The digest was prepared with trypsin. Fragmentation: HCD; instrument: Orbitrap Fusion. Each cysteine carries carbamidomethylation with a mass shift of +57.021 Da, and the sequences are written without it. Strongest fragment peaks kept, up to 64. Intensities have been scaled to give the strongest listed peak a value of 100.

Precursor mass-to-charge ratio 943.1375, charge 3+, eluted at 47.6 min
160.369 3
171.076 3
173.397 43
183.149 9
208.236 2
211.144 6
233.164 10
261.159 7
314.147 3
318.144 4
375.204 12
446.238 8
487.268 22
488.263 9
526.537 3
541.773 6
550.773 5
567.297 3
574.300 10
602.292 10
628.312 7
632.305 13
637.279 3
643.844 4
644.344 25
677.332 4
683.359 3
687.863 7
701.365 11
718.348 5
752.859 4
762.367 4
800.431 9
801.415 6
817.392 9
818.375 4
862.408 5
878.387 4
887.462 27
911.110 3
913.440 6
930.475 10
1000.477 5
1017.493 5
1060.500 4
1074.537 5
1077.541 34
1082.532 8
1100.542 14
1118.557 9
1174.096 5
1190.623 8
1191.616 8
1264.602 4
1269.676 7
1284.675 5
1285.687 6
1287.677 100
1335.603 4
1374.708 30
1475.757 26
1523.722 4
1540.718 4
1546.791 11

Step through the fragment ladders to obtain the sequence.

Precursor neutral mass is 2826.391 Da (m/z 943.1375, charge state 3+).

y series (read from the C-terminus; start 19.018, water plus a proton):
y? 487.268: +468.250 = a gap (residues unknown)
y? 602.292: +115.024 = D
y? 701.365: +99.073 = V
y? 800.431: +99.066 = V
y? 887.462: +87.031 = S
y? 1077.541: +190.079 = W(+3.99)
y? 1190.623: +113.082 = L/I
y? 1287.677: +97.054 = P
y? 1374.708: +87.031 = S
y? 1475.757: +101.049 = T
y? 1546.791: +71.034 = A
Step from the last y ion to MH+: 1280.61 = a gap (residues unknown)

b series read N-terminus first; origin at a proton (1.007):
b2 261.159: +260.152 = a mass that would fit F + L/I
b3 375.204: +114.045 = N
b4 446.238: +71.034 = A
b5 574.300: +128.062 = Q
b? 817.392: +243.092 = a mass that would fit D + Q, or E + N, or G + W
b? 930.475: +113.083 = L/I
b? 1017.493: +87.018 = S
b? 1118.557: +101.064 = T
b? 1540.718: +422.161 = a gap (residues unknown)

The complement of y 1546.791 lies 163.06 from b 1118.557: Y

That gives <260.152>NAQ<243.092>LSTYATSPLW[Trp->Kynurenin]SVVD<468.250>; these steps do not settle the rest. I and L are not distinguished.

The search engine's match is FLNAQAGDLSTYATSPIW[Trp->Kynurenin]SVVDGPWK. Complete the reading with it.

260.152 = FL (calculated 260.152)
243.092 = AGD (calculated 243.086)
468.250 = GPWK (calculated 468.249)
The whole peptide comes to 2826.386 Da, against 2826.391 measured.

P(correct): 0.90
Identified fragments: y4 487.268, y5 602.292, y6 701.365, y7 800.431, y8 887.462, y9 1077.541, y10 1190.623, y11 1287.677, y11++ 644.344, y12 1374.708, y12++ 687.863, y13 1475.757, y14 1546.791, b2 261.159, b3 375.204, b4 446.238, b5 574.300, b8 817.392, b9 930.475, b10 1017.493, b11 1118.557, b15 1540.718, y6-H2O 683.359, y9-NH3 1060.500, y11-H2O 1269.676, b6-NH3 628.312, b9-NH3 913.440, b10-NH3 1000.477, b11-H2O 1100.542, b12-NH3 1264.602, b15-NH3 1523.722, a2 233.164, int. PI-CO 183.149, int. PI 211.144, int. NAQ 314.147, y10 isotope 1191.616